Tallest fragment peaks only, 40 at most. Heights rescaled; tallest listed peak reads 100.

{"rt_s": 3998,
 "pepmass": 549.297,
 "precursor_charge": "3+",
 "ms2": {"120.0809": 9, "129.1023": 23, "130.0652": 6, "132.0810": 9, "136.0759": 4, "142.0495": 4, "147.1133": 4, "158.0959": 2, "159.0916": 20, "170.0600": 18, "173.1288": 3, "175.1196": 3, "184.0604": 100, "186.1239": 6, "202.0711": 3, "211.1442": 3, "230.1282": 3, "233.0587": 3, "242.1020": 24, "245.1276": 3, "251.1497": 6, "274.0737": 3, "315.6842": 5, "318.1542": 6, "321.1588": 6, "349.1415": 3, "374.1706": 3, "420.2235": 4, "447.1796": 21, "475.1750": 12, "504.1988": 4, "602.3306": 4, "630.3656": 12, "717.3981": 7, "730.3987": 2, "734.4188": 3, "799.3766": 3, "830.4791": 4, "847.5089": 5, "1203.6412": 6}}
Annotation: y1-H2O at 129.1023 | immonium W at 159.0916 | y6 at 630.3656 | immonium F at 120.0809 | y7 at 717.3981 | y11 at 1203.6412 | y3 at 321.1588 | y6++ at 315.6842 | y8 at 830.4791 | y11++ at 602.3306 | y4 at 420.2235 | y1 at 147.1133 | int(PFE) at 374.1706 | a2 at 230.1282 | b7-NH3 at 799.3766 | y14++ at 730.3987
Potential peptides:
1. WAGKPFELSPLVCAK (very high)
Modified residues: none | Bonds covered: 8 of 14 | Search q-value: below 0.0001 | Organism: Homo sapiens

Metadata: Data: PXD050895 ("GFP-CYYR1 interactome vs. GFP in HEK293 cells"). Species of origin: Homo sapiens. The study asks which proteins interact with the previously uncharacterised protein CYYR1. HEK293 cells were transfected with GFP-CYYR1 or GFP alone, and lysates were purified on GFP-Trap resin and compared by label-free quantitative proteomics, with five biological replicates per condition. Experimental condition: strain: HEK293; material: cell lysate; extract: GFP-Trap affinity pull-down. The protease here was trypsin. Measured on Q Exactive HF-X (HCD).